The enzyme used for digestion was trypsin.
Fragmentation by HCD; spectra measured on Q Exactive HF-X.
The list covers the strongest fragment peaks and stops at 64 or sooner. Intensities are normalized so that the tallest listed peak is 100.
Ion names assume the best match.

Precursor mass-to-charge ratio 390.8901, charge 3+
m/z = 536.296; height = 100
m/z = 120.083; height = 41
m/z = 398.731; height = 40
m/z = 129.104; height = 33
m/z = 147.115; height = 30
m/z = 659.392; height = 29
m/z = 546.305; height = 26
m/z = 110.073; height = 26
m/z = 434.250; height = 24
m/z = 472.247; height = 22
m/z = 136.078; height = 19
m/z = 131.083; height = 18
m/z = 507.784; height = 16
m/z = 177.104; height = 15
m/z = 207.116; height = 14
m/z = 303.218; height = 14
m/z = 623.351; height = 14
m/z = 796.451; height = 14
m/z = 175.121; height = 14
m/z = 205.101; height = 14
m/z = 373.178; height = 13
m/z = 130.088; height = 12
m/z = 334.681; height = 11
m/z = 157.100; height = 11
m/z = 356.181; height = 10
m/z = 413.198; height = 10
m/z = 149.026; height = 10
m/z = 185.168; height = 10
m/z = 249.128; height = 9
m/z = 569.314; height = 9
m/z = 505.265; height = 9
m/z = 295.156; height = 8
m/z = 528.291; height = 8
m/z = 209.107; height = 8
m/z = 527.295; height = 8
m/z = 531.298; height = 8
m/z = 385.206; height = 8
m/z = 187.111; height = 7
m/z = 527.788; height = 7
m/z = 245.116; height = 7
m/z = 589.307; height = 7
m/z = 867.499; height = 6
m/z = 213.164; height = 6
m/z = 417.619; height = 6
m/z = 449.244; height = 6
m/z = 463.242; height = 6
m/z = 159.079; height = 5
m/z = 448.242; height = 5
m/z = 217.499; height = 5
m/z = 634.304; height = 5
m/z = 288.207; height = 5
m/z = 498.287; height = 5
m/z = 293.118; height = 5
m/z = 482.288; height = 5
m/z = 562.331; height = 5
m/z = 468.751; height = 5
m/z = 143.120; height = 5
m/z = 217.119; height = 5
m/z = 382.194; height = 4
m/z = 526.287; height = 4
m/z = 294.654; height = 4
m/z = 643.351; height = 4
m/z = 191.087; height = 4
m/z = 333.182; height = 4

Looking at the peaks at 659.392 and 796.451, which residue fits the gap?
The spacing of 137.059 matches histidine (H), whose residue mass is 137.059.

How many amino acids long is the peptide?
10 residues in total.

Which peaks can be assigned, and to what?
{"110.073": "immonium H", "120.083": "immonium F", "129.104": "a2", "130.088": "y1-17", "147.115": "y1", "157.100": "b2", "177.104": "GF-28 internal", "205.101": "GF internal", "209.107": "AH internal", "303.218": "y2", "398.731": "y6^2+", "413.198": "GFAH internal", "434.250": "y7^2+", "507.784": "y8^2+", "527.295": "y9-18^2+", "527.788": "y9-17^2+", "528.291": "y4-18", "536.296": "y9^2+", "546.305": "y4", "659.392": "y5", "796.451": "y6", "867.499": "y7"}

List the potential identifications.
VGFAHLQDRK
Assignment confidence: 99%
Could also be: none

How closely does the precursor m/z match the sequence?
With a calculated m/z of 390.8841, the error comes to +15.3 ppm.

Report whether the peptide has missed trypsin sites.
n = 1; after R9.

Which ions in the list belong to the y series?
y1, y2, y4, y5, y6, y7, y8 and y9.